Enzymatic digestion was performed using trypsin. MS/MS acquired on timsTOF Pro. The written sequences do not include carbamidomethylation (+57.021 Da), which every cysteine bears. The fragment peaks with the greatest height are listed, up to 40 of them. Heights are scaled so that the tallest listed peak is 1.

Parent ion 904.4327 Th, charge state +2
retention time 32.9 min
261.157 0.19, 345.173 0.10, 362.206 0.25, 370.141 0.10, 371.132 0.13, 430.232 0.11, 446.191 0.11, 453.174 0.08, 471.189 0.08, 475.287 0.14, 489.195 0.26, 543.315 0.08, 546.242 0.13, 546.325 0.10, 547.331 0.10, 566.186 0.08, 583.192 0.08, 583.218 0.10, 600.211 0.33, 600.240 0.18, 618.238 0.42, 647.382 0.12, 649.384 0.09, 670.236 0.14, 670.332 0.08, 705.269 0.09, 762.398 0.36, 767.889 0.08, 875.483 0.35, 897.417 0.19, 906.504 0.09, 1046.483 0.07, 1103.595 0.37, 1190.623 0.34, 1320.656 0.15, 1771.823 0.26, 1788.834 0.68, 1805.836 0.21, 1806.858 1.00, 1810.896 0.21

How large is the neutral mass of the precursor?
Mass (neutral) 1806.851 Da, computed as (m/z − 1.00728) × 2.

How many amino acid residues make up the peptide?
17 amino acid residues.

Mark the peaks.
y2 +NK 261.157; y3 +T 362.206; y4 +I 475.287; y5 +A 546.325; y6 +T 647.382; y7 +D 762.398; y8 +I 875.483; y10 +N[Deamidated]L 1103.595; y11 +S 1190.623; y14++ +NTE 767.889; b5 489.195; b6 +E 618.238; b7 +S 705.269; b10 +N[Deamidated]LI 1046.483; y3-NH3 345.173; b4-H2O 370.141; b5-H2O 471.189; internal TNTE 446.191

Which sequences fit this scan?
{"GDTNTESN[Deamidated]LIDTAITNK": "strong, 95%"}

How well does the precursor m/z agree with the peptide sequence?
By calculation the m/z is 904.4314, which means an error of +1.4 ppm.

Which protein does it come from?
RbsB-2, ribose ABC transporter, periplasmic D-ribose-binding protein (rbsB-2, Q578Y0), residues 66 to 82.